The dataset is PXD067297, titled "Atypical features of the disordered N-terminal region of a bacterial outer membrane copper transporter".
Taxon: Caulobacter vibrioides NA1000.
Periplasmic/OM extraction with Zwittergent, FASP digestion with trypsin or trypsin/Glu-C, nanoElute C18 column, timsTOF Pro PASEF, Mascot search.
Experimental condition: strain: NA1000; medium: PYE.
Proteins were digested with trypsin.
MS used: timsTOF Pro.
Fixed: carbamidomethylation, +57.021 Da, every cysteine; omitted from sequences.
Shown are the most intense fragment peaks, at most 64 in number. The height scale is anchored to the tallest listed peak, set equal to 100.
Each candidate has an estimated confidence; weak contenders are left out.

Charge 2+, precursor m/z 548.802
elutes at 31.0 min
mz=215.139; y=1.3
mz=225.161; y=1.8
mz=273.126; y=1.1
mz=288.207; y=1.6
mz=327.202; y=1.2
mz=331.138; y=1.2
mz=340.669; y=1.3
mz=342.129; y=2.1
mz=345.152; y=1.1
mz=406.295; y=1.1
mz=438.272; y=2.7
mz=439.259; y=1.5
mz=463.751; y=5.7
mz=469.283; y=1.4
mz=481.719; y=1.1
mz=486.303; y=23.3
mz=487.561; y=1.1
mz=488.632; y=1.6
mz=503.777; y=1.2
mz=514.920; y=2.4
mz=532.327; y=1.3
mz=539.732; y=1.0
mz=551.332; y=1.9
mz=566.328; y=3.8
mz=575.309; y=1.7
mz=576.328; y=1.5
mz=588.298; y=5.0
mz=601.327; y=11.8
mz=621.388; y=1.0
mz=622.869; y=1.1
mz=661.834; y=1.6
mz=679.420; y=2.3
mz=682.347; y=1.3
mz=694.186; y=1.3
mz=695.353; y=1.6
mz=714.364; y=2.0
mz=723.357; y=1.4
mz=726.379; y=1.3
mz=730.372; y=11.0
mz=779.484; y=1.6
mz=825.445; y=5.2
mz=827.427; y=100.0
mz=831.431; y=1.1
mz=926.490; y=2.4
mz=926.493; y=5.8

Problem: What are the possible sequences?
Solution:
1. GIVPEDPTLR | firm, 99%

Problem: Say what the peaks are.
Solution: 288.207: y2; 486.303: y4; 601.327: y5; 730.372: y6; 827.427: y7; 926.493: y8; 463.751: y8^2; 215.139: internal TL; 342.129: internal PED

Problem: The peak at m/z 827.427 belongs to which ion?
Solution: m/z 827.427 is assigned as y7, that is, the last 7 residues (PEDPTLR), charge 1+.

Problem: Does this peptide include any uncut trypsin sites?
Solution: The peptide contains none.

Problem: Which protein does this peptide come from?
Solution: Conserved hypothetical cytosolic protein (CCNA_03401, A0A0H3CET9), residues 183 to 192.

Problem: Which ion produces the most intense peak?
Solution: The signal at m/z 827.427 corresponds to y7, namely the last 7 residues (PEDPTLR), charge 1+.